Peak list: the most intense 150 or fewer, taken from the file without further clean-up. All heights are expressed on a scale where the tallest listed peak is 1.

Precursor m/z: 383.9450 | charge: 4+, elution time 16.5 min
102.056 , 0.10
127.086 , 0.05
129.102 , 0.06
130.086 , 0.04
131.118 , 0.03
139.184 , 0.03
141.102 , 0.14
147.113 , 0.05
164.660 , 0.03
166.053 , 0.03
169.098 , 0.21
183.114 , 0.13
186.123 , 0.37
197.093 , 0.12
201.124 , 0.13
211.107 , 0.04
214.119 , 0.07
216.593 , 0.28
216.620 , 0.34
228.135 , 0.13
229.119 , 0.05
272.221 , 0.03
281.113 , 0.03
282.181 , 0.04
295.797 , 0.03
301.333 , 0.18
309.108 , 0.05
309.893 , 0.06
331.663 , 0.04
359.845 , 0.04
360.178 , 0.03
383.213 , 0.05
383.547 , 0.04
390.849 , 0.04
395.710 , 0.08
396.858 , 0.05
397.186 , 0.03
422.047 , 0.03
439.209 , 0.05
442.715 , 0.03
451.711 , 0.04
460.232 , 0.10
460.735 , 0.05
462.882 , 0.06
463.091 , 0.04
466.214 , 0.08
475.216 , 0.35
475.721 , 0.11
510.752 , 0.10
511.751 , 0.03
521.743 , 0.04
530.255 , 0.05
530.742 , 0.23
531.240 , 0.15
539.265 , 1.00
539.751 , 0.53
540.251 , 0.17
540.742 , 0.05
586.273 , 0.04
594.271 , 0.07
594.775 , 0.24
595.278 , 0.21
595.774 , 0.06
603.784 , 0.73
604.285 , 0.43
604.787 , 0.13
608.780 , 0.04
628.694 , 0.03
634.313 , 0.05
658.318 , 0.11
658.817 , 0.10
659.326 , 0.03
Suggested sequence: LNVEGTERGNCGRK
Assignment confidence: very high, 99%
Organism: Mus musculus
Ion assignments:
- 147.11: y1
- 634.31: y6
- 395.71: y7++
- 460.23: y8++
- 510.75: y9++
- 539.27: y10++
- 359.85: y10+++
- 603.78: y11++
- 228.14: b2
- 462.88: b13+++
- 129.10: y1-H2O
- 130.09: y1-NH3
- 451.71: y8-NH3++
- 530.26: y10-H2O++
- 530.74: y10-NH3++
- 594.78: y11-H2O++
- 211.11: b2-NH3
- 186.12: internal NV-CO
- 201.12: internal VE-CO
- 214.12: internal NV
- 229.12: internal VE
- 102.06: immonium E
- 360.18: y10+++ iso1
- 460.74: y8++ iso1
- 531.24: y10-NH3++ iso1
- 595.28: y11-H2O++ iso1
- 595.77: y11-H2O++ iso2
- 604.29: y11++ iso1
- 604.79: y11++ iso2

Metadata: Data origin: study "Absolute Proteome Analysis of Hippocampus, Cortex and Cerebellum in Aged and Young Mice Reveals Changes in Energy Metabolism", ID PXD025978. Species sampled: Mus musculus. Sample details: strain: C57BL/10J; extract: SDS lysate, MED FASP LysC and trypsin digest. For digestion, trypsin was used. Instrument: Q Exactive HF, HCD.